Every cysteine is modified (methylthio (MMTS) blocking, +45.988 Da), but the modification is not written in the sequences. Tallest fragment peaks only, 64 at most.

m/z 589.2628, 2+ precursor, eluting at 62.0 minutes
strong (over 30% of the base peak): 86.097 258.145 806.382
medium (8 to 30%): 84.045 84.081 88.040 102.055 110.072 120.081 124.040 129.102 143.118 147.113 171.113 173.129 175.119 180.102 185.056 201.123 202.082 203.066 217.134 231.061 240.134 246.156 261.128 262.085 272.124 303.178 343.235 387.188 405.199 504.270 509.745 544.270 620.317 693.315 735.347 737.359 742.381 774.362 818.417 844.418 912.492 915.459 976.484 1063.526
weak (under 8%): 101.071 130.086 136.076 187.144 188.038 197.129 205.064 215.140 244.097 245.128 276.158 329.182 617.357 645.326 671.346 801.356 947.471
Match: DDESNLVEEK (near certain)
Modified residues: none
Elemental formula: C47H76N12O23
Calculated monoisotopic mass: 1176.5146 Da
Mass error: -3.0 ppm
Matched intensity: 37%
Bond coverage: 7 of 9
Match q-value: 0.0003
Source protein: Kinesin light chain 1 (KLC1, Q07866)
Position in protein: 59-68
Labelled peaks:
* 84.045 = immonium E-H2O
* 84.081 = immonium K-NH3
* 86.097 = immonium L/I
* 88.040 = a1
* 102.055 = immonium E
* 129.102 = y1-H2O
* 130.086 = y1-NH3
* 147.113 = y1
* 203.066 = a2
* 231.061 = b2
* 258.145 = y2-H2O
* 276.158 = y2
* 387.188 = y3-H2O
* 405.199 = y3
* 504.270 = y4
* 617.357 = y5
* 818.417 = y7
* 947.471 = y8
Probable second peptide in the scan: LSGLADQM[Oxidation]VAR (2+), giving y1 175.119, b2 201.123, y2 246.156, y5 620.317, y6 735.347, y7 806.382, y9 976.484, y10 1063.526

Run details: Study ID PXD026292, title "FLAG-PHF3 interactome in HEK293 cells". The biological material was derived from Homo sapiens. The proteins had been digested by trypsin. The instrument was Q Exactive, and the fragmentation method was HCD.